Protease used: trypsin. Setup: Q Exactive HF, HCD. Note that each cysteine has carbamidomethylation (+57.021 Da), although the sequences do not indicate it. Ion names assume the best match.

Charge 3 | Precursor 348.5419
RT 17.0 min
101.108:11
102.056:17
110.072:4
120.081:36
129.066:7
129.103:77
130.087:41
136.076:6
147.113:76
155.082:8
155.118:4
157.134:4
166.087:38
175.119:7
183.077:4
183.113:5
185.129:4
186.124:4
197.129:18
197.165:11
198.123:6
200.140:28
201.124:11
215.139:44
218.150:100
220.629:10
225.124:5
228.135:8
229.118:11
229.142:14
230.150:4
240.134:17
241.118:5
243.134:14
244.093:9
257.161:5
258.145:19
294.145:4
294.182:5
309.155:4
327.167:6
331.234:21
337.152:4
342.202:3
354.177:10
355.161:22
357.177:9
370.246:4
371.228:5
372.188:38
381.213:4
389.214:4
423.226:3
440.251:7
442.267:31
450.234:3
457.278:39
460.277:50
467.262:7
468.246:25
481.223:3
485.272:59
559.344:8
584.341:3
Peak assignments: 218.150 [y2], 129.103 [y1-H2O], 147.113 [y1], 485.272 [b4], 460.277 [y4], 215.139 [internal-EI-CO], 130.087 [y1-NH3], 457.278 [a4], 372.188 [b3], 442.267 [y4-H2O], 200.140 [y2-H2O], 468.246 [b4-NH3], 355.161 [b3-NH3], 331.234 [y3], 258.145 [b2], 240.134 [b2-H2O], 102.056 [imm. E], 243.134 [internal-EI], 201.124 [y2-NH3], 229.118 [internal-VE], 101.108 [a1], 354.177 [b3-H2O], 244.093 [internal-EN], 357.177 [internal-ENI], 228.135 [internal-NI], 559.344 [y5], 440.251 [b8-H2O++], 467.262 [b4-H2O], 225.124 [internal-EI-H2O], 241.118 [b2-NH3], 185.129 [internal-IA], 157.134 [internal-IA-CO], 230.150 [a2], 342.202 [internal-IVE], 584.341 [b5]
Assignment: KENIVEIAK
Probability correct: 99%
PTMs: none; Elemental formula: C46H82N12O15; Theoretical neutral mass: 1042.6023 Da; Mass error: +1.5 ppm; Matched intensity: 78%; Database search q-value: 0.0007; Measured neutral mass: 1042.604 Da; Order not shown by the fragments: K1-E2